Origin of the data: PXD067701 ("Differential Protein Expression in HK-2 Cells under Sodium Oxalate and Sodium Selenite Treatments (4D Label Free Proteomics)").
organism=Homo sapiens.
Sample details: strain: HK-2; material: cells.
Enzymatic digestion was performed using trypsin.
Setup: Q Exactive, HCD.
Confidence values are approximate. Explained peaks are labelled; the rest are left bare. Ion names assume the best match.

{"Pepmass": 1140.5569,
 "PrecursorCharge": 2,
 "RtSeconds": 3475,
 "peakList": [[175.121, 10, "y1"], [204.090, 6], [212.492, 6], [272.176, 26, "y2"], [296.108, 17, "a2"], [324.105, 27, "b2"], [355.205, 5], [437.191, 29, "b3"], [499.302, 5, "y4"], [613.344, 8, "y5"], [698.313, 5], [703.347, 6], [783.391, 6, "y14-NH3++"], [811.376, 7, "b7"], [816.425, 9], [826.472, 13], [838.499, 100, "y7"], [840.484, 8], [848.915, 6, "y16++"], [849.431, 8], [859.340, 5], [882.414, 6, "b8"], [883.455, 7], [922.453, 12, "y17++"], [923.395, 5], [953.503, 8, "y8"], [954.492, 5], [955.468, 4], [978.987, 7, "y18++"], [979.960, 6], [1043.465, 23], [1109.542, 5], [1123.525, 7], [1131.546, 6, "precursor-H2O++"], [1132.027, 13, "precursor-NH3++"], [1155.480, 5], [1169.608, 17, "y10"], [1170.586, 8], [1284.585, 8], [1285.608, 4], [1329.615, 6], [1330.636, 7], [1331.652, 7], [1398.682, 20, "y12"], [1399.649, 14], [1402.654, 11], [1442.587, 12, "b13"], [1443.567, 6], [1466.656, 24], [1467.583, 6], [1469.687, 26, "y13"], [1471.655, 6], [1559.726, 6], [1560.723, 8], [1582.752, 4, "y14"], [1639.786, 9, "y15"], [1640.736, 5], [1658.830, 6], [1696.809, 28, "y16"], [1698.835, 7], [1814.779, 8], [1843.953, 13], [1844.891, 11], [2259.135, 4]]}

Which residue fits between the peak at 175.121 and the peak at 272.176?
A difference of 97.055 is observed; it matches proline (P), residue mass 97.053.

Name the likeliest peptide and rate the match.
C(+57.02)YLFGGLANDSEDPKNNIPR (99%)

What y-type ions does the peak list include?
y1, y2, y4, y5, y7, y8, y10, y12, y13, y14, y15, y16, y17 and y18.

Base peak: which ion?
Assignment for m/z 838.499: y7, i.e. the last 7 residues (PKNNIPR), charge 1+.

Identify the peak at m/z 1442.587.
The peak at m/z 1442.587 is assigned to b13, which represents the first 13 residues (CYLFGGLANDSED), charge 1+.

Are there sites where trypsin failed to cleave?
n = 1; after K15.